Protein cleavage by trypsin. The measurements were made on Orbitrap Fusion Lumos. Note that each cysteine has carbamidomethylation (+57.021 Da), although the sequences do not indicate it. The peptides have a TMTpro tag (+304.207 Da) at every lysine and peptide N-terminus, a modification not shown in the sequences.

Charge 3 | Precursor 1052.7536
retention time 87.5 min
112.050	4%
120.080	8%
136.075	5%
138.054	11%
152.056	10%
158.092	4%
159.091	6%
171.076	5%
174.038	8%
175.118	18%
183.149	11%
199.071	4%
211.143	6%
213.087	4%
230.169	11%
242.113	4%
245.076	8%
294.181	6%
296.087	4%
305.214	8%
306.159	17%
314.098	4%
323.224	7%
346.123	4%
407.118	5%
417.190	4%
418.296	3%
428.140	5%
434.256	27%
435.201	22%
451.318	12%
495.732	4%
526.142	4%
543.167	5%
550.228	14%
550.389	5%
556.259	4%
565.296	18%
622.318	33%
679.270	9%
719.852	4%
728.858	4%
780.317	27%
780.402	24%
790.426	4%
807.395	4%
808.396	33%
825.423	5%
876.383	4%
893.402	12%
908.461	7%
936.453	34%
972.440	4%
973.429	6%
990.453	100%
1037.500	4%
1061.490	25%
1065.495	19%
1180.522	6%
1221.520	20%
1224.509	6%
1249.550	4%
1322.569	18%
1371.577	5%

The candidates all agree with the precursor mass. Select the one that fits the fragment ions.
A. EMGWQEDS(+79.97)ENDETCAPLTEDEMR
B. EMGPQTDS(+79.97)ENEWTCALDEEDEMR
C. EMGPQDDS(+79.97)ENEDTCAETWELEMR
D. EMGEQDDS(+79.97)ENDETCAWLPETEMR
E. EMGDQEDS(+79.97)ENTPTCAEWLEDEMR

Answer: A (EMGWQEDS(+79.97)ENDETCAPLTEDEMR). Compare the matched b and y ions: 19 for A, 8 for B, 6 for C, 8 for D and 9 for E.

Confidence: very strong
Matched peaks: 175.118 -> y1; 306.159 -> y2; 435.201 -> y3; 550.228 -> y4; 679.270 -> y5; 780.317 -> y6; 893.402 -> y7; 990.453 -> y8; 495.732 -> y8++; 1061.490 -> y9; 1221.520 -> y10; 1322.569 -> y11; 434.256 -> b1; 565.296 -> b2; 622.318 -> b3; 808.396 -> b4; 936.453 -> b5; 1065.495 -> b6; 1180.522 -> b7; 158.092 -> y1-NH3; 417.190 -> y3-H2O; 876.383 -> y7-NH3; 972.440 -> y8-H2O; 973.429 -> y8-NH3; 1249.550 -> b8-H3PO4; 780.402 -> a4; 908.461 -> a5; 1037.500 -> a6; 183.149 -> PL-CO internal; 211.143 -> PL internal; 245.076 -> ED internal; 346.123 -> DET internal; 556.259 -> PLTED internal; 159.091 -> imm(W); 305.214 -> cleaved tag